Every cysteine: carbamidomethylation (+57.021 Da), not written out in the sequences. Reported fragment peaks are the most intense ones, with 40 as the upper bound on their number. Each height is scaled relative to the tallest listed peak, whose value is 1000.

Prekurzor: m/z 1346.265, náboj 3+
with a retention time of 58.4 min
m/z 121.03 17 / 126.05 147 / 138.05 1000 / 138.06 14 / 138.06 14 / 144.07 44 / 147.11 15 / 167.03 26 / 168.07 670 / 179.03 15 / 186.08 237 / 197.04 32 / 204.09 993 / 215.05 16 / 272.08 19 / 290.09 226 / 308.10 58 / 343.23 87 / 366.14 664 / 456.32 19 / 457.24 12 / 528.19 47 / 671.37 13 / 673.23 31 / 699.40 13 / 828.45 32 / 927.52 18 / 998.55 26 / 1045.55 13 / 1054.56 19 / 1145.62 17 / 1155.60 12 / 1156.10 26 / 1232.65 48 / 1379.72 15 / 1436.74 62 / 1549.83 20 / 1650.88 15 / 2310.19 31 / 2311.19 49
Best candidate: none found

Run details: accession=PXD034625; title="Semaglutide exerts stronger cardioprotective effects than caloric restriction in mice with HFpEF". The sample is from Mus musculus. The sample: material: blood plasma. Protease: trypsin. Fragmentation: HCD.